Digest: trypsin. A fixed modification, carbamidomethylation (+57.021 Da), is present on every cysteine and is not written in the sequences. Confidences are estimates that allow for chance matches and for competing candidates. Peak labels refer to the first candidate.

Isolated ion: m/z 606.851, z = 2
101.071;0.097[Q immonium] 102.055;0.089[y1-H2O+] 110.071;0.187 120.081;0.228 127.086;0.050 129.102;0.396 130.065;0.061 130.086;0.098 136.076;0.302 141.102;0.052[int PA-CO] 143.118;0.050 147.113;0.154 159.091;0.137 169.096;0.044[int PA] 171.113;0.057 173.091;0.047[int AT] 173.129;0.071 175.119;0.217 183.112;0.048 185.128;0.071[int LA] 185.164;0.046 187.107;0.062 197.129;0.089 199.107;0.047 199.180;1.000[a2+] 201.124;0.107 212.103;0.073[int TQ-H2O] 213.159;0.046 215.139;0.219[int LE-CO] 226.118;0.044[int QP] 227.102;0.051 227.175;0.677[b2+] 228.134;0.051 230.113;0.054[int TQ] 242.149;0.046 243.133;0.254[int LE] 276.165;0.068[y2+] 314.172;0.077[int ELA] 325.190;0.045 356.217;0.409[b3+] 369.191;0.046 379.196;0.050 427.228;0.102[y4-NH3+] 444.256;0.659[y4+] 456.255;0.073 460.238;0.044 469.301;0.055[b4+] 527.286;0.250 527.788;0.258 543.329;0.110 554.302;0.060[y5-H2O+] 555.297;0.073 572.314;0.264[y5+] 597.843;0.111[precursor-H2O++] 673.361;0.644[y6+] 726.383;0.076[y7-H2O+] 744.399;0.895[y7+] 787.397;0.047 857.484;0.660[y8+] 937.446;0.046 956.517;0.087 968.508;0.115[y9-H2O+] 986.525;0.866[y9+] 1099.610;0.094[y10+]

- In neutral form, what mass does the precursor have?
  The calculation (m/z − 1.00728) × 2 returns 1211.687 Da.

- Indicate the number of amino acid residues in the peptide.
  11 residues in total.

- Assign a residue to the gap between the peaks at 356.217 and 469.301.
  It works out to 113.084, which fits leucine or isoleucine (L/I) (residue mass 113.084).

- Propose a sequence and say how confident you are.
  LLELATQPART, 99%

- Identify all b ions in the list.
  b2, b3 and b4.

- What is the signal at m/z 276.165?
  The peak at m/z 276.165 is assigned to y2+, which represents the last 2 residues (RT), charge 1+.